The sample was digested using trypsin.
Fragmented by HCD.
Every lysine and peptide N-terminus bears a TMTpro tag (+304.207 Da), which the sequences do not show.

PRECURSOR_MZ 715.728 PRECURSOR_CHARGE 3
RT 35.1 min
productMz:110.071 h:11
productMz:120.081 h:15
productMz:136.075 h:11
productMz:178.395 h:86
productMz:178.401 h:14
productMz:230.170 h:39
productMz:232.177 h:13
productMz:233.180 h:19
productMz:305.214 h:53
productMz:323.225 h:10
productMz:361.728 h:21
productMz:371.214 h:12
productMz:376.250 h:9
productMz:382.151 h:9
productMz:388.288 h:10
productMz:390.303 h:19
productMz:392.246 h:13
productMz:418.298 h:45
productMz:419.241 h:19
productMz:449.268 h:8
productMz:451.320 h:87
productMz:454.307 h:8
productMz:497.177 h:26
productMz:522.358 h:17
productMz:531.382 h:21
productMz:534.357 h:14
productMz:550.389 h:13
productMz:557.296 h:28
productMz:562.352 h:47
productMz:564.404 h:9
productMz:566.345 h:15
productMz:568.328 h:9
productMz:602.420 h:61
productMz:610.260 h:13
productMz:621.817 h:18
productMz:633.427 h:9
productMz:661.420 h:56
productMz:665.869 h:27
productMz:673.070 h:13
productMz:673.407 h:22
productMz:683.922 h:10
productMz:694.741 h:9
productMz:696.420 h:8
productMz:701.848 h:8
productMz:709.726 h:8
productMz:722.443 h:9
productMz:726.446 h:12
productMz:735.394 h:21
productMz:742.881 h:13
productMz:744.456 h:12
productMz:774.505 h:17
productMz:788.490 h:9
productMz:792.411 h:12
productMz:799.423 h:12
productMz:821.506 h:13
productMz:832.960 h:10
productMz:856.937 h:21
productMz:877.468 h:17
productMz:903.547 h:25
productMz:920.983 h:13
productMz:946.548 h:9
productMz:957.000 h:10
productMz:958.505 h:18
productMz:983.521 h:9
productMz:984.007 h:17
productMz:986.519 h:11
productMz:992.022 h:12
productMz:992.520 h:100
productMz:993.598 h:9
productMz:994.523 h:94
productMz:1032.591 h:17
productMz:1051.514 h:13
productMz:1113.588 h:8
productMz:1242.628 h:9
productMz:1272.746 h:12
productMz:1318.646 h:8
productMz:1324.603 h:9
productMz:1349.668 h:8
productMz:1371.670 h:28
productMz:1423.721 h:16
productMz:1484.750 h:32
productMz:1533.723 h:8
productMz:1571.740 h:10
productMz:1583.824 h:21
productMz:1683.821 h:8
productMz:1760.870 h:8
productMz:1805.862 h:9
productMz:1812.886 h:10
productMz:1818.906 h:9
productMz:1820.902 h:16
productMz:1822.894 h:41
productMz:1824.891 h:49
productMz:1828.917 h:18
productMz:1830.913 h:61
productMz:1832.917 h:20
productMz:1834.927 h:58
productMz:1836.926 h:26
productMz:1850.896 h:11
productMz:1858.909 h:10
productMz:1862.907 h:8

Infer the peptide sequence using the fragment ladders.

Neutral precursor mass: 2144.162 Da, from m/z 715.728 at charge 3+.

Take water plus a proton (19.018) as the start and read the y series from the C-terminus:
y1 451.320: +432.302 = K(+304.21)
y2 566.345: +115.025 = D
y3 722.443: +156.098 = R
y(n) 1113.588: +391.145 = an unresolved gap
y(n) 1242.628: +129.040 = E
y(n) 1371.670: +129.042 = E
y(n) 1484.750: +113.080 = L/I
y(n) 1583.824: +99.074 = V
Spacing between the final y ion and MH+: 561.35 = maybe R + T, after taking off the terminal +304.21; order not shown

b ions, from the N-terminus, starting at a proton (1.007):
b1 392.246: +391.239 = S with the terminal +304.21
b2 449.268: +57.022 = G
b3 562.352: +113.084 = L/I
b4 661.420: +99.068 = V
b5 774.505: +113.085 = L/I
b6 903.547: +129.042 = E
b7 1032.591: +129.044 = E
b(n) 1423.721: +391.130 = an unresolved gap
From: last b ion; to: whole peptide (MH+ - H2O); difference: 703.44 = an unresolved gap

The steps fix SGLVLEE<391.130>RDK, where a mass stands for residues that they leave open. Any L could be I.

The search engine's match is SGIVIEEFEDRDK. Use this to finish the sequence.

391.130: FED, 391.138 by calculation
Calculated mass 2144.161 Da; observed 2144.162 Da.

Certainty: 0.99
Peak assignments:
451.320,y1
661.420,b4
305.214,cleaved tag
562.352,b3
1484.750,y9
557.296,y6++
1371.670,y8
903.547,b6
1583.824,y10
361.728,y3++
419.241,y4++
621.817,y7++
1032.591,b7
877.468,y12++
774.505,b5
1423.721,b10
566.345,y2
120.081,imm(F)
534.357,a3
742.881,y9++
392.246,b1
792.411,y10++
1242.628,y7
633.427,a4
722.443,y3
1113.588,y6
709.726,precursor-H2O+++
449.268,b2